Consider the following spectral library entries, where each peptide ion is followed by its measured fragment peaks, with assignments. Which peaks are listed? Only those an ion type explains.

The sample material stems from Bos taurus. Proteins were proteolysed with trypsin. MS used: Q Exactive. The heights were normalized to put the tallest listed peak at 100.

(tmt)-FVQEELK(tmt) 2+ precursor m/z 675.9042
101.071 [2.15] = imm Q
120.081 [9.89] = imm F
230.170 [100.00] = intact tag
349.244 [16.03] = a1
376.276 [32.10] = y1
377.238 [35.09] = b1
448.311 [7.14] = a2
476.307 [18.33] = b2
489.360 [16.49] = y2
600.388 [1.99] = y3-H2O
604.365 [10.62] = b3
618.401 [10.34] = y3
705.417 [4.08] = a4
733.408 [11.04] = b4
747.445 [9.37] = y4
857.491 [3.00] = y5-H2O
858.483 [4.07] = y5-NH3
862.451 [15.05] = b5
875.503 [11.94] = y5
974.572 [14.59] = y6
Match probability: 99%

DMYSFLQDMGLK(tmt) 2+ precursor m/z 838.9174
101.071 [11.29] = imm Q
104.053 [12.21] = imm M
120.081 [48.22] = imm F
136.076 [100.00] = imm Y
207.113 [11.60] = int. SF-CO
219.080 [44.21] = a2
223.108 [6.21] = int. YS-CO
230.170 [63.53] = intact tag
233.092 [8.19] = int. YS-H2O
235.107 [11.61] = int. SF
242.150 [8.26] = int. LQ
244.093 [6.49] = int. QD
247.075 [42.41] = b2
251.103 [8.58] = int. YS
348.191 [3.79] = int. SFL
357.177 [7.04] = int. LQD
376.276 [72.51] = y1
392.126 [3.85] = b3-H2O
410.139 [12.42] = b3
479.160 [16.14] = b4-H2O
489.361 [14.97] = y2
497.172 [5.87] = b4
546.382 [47.49] = y3
626.226 [5.08] = b5-H2O
677.421 [35.74] = y4
792.450 [35.28] = y5
903.486 [13.45] = y6-NH3
920.505 [23.67] = y6
1033.596 [21.68] = y7
1180.658 [4.81] = y8
Match probability: 99%

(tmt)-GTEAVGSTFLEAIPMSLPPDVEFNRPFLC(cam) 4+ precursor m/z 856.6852
120.081 [100.00] = imm F
133.043 [10.93] = imm C(cam)
179.049 [29.16] = y1
230.170 [26.79] = intact tag
292.132 [9.98] = y2
298.122 [32.32] = int. PMS-H2O
310.140 [15.12] = int. PPD
316.133 [37.75] = int. PMS
517.283 [10.07] = b3
588.323 [29.35] = b4
687.385 [39.82] = b5
744.409 [16.37] = b6
745.858 [53.16] = y12^2+
831.441 [10.21] = b7
914.479 [31.55] = b8-H2O
932.484 [22.42] = b8
953.474 [14.07] = y7
1079.557 [25.52] = b9
1082.506 [13.34] = y8
1181.573 [14.66] = y9
1392.723 [12.37] = b12
1393.671 [25.68] = y11
1490.710 [39.61] = y12
Match probability: 99%

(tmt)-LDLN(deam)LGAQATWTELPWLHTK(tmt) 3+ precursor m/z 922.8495
101.071 [21.86] = imm Q
110.071 [24.04] = imm H
159.091 [100.00] = imm W
200.103 [8.86] = int. AQ
230.170 [54.05] = intact tag
231.097 [9.97] = int. TE
256.146 [14.22] = int. PW-CO
257.124 [10.36] = int. GAQ
284.140 [28.64] = int. PW
288.134 [10.85] = int. TW
307.695 [10.02] = y3^2+
343.254 [8.36] = b1
376.276 [47.22] = y1
397.223 [14.54] = int. LPW
458.281 [29.27] = b2
477.323 [60.60] = y2
505.803 [31.15] = y6^2+
562.348 [8.47] = y7^2+
571.365 [17.30] = b3
596.370 [7.18] = y3-H2O
614.384 [67.68] = y3
686.393 [55.22] = b4
727.470 [25.71] = y4
799.477 [24.10] = b5
856.496 [24.71] = b6
913.543 [11.69] = y5
927.532 [34.38] = b7
992.581 [13.26] = y6-H2O
1010.597 [84.86] = y6
1055.594 [21.97] = b8
1123.693 [8.78] = y7
1126.632 [20.28] = b9
1209.671 [14.48] = b10-H2O
1227.682 [22.63] = b10
1353.780 [8.41] = y9
Match probability: 99%

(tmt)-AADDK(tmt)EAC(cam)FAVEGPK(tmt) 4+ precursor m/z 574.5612
102.055 [17.29] = imm E
120.081 [100.00] = imm F
133.043 [21.01] = imm C(cam)
143.118 [5.93] = int. AV-CO
155.081 [4.37] = int. GP
171.113 [3.51] = int. AV
201.123 [5.39] = int. VE-CO
229.118 [6.63] = int. VE
230.170 [56.02] = intact tag
237.168 [46.46] = y2^2+
265.678 [8.73] = y3^2+
301.208 [4.63] = b1
372.245 [3.10] = b2
376.275 [54.29] = y1
473.328 [55.21] = y2
480.282 [23.28] = b5^2+
487.268 [9.33] = b3
530.349 [62.12] = y3
544.802 [39.36] = b6^2+
580.321 [48.98] = b7^2+
602.295 [10.81] = b4
641.381 [13.46] = y4-H2O
659.392 [35.82] = y4
659.837 [4.76] = y10-H2O^2+
660.331 [74.33] = b8^2+
733.870 [49.93] = b9^2+
758.459 [11.64] = y5
769.389 [59.40] = b10^2+
818.922 [8.57] = b11^2+
829.496 [2.82] = y6
Match probability: 99%